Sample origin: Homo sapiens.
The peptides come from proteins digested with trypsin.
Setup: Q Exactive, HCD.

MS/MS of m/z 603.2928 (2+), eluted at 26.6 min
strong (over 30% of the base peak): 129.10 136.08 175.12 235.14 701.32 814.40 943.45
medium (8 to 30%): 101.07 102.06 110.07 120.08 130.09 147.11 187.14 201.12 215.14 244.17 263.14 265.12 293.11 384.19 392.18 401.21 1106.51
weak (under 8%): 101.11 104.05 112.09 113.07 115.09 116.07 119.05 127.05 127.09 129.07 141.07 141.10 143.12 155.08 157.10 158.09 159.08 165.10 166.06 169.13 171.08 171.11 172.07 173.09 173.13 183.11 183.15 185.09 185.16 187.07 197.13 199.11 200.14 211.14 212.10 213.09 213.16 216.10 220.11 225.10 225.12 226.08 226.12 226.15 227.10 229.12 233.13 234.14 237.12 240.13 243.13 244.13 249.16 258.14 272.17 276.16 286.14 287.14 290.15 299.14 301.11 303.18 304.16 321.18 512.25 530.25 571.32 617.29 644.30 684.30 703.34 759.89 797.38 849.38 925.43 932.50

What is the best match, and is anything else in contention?
VYELGNEPER (firm, 99%)

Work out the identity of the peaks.
175.12 (y1), 304.16 (y2), 401.21 (y3), 530.25 (y4), 644.30 (y5), 701.32 (y6), 814.40 (y7), 943.45 (y8), 1106.51 (y9), 263.14 (b2), 392.18 (b3), 158.09 (y1-NH3), 287.14 (y2-NH3), 384.19 (y3-NH3), 512.25 (y4-H2O), 684.30 (y6-NH3), 797.38 (y7-NH3), 925.43 (y8-H2O), 235.14 (a2), 143.12 (LG-CO internal), 171.11 (LG internal), 172.07 (GN internal), 199.11 (EP-CO internal), 215.14 (EL-CO internal), 225.12 (EL-H2O internal), 227.10 (EP internal), 243.13 (EL internal), 265.12 (YE-CO internal), 293.11 (YE internal), 301.11 (GNE internal), 102.06 (Imm-E), 112.09 (Imm-R-NH3), 136.08 (Imm-Y)

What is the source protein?
AT-rich interactive domain-containing protein 1B (ARID1B, Q8NFD5), residues 1130 to 1139.

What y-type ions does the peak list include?
y1, y2, y3, y4, y5, y6, y7, y8 and y9.

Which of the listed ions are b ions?
b2 and b3.

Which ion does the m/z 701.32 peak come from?
m/z: 701.32 | Ion: y6 | Description: the last 6 residues (GNEPER), charge 1+